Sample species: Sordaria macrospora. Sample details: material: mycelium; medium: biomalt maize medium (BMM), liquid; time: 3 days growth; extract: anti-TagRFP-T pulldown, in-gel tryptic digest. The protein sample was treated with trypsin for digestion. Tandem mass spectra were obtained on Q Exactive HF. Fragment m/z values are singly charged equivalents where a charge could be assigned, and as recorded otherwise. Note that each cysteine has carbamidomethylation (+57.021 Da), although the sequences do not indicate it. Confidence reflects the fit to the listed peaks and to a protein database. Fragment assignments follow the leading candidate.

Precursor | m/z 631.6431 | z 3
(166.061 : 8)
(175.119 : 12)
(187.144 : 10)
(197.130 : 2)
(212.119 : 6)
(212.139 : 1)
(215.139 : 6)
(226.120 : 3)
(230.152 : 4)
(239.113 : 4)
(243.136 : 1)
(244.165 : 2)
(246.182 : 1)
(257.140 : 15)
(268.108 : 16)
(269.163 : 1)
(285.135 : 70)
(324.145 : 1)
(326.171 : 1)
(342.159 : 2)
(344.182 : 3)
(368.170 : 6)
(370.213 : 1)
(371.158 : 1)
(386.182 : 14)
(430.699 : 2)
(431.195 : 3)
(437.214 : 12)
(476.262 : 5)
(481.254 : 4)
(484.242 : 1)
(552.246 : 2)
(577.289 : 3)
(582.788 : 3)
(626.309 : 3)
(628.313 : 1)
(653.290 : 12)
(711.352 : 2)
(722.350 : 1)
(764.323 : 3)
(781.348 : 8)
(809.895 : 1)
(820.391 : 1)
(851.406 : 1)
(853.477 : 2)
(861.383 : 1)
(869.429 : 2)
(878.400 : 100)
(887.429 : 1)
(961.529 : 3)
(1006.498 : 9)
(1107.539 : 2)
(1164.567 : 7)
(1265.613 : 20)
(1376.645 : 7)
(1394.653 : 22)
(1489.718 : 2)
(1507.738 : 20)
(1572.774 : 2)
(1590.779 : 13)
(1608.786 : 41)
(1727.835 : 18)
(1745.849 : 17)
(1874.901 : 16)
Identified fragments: 175.119 is y1 +R, 437.214 is y3 +FD, 552.246 is y4 +D, 653.290 is y5 +T, 781.348 is y6 +Q, 878.400 is y7 +P, 1006.498 is y8 +K, 1107.539 is y9 +T, 1164.567 is y10 +G, 582.788 is y10++, 1265.613 is y11 +T, 1394.653 is y12 +E, 1507.738 is y13 +I, 1608.786 is y14 +T, 1745.849 is y15 +H, 285.135 is b2 +FH, 386.182 is b3 +T, 628.313 is b5 +IE, 887.429 is b8 +TGT, 268.108 is y4-NH3++, 764.323 is y6-NH3, 861.383 is y7-NH3, 430.699 is y7-H2O++, 431.195 is y7-NH3++, 1376.645 is y12-H2O, 1489.718 is y13-H2O, 1590.779 is y14-H2O, 1727.835 is y15-H2O, 368.170 is b3-H2O, 481.254 is b4-H2O, 711.352 is b6-H2O, 257.140 is a2, 187.144 is int. TI-CO, 197.130 is int. TI-H2O, 212.139 is int. TK-H2O, 215.139 is int. TI, 226.120 is int. PQ, 230.152 is int. TK, 239.113 is int. HT, 243.136 is int. IE, 326.171 is int. TIE-H2O, 344.182 is int. TIE
Proposed sequence: FHTIETGTKPQTDFDR, probability 0.99
Molecular formula: C83H125N23O28
Share of listed intensity explained: 88%
Bond coverage: 14 of 15
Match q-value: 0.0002
Species: Sordaria macrospora
Precursor neutral mass: 1891.907 Da
Order taken from the database: F14-D15